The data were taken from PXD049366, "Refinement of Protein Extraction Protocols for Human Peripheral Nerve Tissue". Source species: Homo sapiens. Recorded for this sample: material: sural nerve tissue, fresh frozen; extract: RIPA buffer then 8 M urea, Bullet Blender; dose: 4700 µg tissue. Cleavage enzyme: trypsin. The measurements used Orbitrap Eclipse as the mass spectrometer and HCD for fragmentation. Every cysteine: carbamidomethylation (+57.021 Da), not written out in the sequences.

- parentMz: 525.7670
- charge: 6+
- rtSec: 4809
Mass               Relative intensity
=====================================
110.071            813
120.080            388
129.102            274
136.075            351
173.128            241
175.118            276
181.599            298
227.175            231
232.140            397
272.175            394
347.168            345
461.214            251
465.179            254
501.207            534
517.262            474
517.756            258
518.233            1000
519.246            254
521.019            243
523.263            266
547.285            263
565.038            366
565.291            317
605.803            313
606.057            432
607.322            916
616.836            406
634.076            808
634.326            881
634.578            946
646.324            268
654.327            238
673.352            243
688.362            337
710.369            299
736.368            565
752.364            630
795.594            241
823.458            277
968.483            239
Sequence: VSGHLHVGHTPVHFTDVDLHAYIVGNDGR [0.60]
Neutral mass: 3148.558 Da
Fragment annotation:
ion	m/z
imm(H)	110.071
imm(F)	120.080
imm(Y)	136.075
y1	175.118
y2	232.140
y3	347.168
y4	461.214
y5-NH3	501.207
y5	518.233
b18^2	968.483